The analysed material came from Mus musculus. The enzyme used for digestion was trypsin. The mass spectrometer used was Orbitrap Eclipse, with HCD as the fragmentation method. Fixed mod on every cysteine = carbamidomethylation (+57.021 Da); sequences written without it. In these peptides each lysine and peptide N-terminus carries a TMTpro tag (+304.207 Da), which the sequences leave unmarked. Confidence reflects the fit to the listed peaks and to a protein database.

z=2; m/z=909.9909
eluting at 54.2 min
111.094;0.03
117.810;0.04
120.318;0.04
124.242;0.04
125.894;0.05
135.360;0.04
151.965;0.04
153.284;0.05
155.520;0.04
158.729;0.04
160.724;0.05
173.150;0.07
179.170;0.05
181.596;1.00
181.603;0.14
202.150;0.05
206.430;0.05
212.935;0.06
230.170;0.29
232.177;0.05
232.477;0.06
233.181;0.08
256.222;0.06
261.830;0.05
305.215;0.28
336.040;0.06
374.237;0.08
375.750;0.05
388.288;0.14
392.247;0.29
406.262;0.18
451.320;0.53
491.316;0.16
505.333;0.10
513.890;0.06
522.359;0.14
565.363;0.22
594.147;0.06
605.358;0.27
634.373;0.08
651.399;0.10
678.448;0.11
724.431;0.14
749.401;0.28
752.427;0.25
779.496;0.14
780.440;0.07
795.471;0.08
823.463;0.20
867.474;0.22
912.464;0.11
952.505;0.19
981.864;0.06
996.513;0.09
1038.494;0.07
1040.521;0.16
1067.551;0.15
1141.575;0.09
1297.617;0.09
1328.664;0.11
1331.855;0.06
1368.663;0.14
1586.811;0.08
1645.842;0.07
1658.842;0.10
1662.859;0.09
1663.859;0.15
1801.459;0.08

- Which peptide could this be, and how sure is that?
  SVNFAESEEAK (confident)

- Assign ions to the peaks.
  [(305.215, "whole tag"), (392.247, "b(1)"), (451.320, "y(1)"), (491.316, "b(2)"), (505.333, "y(2)-17"), (522.359, "y(2)"), (605.358, "b(3)"), (634.373, "y(3)-17"), (651.399, "y(3)"), (724.431, "a(4)"), (752.427, "b(4)"), (780.440, "y(4)"), (795.471, "a(5)"), (823.463, "b(5)"), (867.474, "y(5)"), (952.505, "b(6)"), (996.513, "y(6)"), (1067.551, "y(7)"), (1297.617, "b(9)"), (1328.664, "y(9)"), (1368.663, "b(10)")]